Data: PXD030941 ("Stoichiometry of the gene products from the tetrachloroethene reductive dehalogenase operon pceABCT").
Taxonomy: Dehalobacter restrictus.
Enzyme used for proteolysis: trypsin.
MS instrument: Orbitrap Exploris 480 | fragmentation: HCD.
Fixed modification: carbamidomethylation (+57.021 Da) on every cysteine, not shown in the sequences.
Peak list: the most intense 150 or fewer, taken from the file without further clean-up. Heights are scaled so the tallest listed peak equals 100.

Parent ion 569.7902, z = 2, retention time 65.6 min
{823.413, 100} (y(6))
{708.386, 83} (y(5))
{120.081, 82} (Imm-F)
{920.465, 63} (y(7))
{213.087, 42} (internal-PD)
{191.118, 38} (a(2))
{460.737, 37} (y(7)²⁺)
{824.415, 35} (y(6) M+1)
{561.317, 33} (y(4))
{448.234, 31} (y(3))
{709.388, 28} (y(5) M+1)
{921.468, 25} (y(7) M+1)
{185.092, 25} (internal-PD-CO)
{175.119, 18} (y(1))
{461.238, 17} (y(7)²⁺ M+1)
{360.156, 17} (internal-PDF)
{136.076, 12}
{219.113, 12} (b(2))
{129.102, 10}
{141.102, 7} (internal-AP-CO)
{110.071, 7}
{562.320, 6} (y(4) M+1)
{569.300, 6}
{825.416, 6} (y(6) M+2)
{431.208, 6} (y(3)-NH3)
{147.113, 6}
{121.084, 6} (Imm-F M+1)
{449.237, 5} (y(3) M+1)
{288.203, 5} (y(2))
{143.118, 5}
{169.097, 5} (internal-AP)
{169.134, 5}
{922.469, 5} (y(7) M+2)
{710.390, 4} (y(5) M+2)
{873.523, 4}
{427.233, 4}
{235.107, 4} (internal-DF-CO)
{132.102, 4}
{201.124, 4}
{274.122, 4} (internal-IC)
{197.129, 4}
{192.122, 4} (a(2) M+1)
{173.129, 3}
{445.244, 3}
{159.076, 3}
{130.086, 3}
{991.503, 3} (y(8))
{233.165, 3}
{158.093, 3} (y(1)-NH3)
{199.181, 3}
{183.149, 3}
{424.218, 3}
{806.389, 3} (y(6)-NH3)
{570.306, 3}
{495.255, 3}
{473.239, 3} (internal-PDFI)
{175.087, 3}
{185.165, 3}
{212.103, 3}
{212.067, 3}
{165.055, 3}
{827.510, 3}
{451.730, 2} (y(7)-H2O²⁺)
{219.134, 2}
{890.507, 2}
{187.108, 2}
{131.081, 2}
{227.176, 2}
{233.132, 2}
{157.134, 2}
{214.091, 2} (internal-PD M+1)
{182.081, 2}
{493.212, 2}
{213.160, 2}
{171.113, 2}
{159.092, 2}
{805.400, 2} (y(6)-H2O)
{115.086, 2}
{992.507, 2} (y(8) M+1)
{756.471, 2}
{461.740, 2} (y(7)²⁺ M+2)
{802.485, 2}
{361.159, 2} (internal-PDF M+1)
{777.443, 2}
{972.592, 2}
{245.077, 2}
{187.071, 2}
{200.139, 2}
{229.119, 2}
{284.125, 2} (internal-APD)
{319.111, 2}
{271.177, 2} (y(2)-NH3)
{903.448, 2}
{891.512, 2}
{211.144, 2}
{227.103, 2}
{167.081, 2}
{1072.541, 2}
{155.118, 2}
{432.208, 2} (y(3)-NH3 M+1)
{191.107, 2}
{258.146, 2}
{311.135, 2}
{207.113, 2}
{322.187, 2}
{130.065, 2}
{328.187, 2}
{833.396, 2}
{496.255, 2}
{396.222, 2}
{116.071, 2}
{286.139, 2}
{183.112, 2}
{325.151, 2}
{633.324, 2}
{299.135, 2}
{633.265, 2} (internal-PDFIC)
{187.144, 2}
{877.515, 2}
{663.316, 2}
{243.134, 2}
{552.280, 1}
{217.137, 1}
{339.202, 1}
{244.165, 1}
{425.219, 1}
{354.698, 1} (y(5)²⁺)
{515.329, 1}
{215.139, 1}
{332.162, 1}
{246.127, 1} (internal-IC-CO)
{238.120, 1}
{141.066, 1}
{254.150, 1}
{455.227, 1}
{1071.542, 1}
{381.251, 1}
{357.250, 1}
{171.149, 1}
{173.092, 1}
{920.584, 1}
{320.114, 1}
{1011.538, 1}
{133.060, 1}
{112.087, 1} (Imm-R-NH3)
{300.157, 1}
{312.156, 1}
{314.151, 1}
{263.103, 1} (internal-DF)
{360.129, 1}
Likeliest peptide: FAPDFICLR
Confidence in the match: 99%
Monoisotopic mass: 1137.5641 Da
Bond coverage: 8 of 8
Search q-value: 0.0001